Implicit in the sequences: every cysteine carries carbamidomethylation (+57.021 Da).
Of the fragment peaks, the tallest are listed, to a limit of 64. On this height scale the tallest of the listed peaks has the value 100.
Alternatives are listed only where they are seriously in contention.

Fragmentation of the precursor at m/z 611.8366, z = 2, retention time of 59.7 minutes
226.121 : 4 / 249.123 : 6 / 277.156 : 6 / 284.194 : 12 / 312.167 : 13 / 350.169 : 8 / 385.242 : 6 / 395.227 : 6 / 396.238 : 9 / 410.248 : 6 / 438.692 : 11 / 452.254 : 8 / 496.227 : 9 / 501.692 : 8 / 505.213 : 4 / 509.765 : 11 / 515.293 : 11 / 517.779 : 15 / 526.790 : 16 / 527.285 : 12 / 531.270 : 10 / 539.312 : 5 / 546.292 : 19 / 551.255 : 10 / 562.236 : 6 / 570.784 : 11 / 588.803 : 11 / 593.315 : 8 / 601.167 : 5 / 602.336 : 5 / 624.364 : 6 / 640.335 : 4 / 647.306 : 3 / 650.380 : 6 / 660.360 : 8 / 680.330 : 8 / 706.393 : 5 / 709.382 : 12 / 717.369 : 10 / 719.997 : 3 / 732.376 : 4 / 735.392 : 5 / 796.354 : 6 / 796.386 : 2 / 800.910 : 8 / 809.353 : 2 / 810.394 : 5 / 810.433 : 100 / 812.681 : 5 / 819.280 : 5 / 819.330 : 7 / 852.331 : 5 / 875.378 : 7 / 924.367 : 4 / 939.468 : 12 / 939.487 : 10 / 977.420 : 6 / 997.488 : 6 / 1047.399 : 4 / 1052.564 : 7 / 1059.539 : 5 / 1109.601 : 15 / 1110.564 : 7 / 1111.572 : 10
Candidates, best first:
1) IGLETSNITFK, 99%
PTMs: none
Theoretical neutral mass: 1221.6605 Da
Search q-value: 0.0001
Source protein: Acetate kinase (ackA, A5FE24)
Residues: 34-44
Protein's organism: Flavobacterium johnsoniae
Measured neutral mass: 1221.659 Da
Residues whose order the peaks leave open: S6-I8, T9-K11
Matched peaks: 395.227 = y3 +TFK | 709.382 = y6 +SNI | 810.433 = y7 +T | 939.487 = y8 +E | 1052.564 = y9 +L | 526.790 = y9 2+ | 1109.601 = y10 +G | 284.194 = b3 +IGL | 277.156 = y2-NH3 | 517.779 = y9-H2O 2+ | 546.292 = y10-H2O 2+ | 1059.539 = b10-NH3

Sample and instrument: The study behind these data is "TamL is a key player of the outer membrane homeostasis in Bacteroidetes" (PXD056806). The biological material was derived from Flavobacterium johnsoniae. Sample details: medium: CYE medium. Proteolysis was carried out with trypsin. Note that the instrument was timsTOF Pro.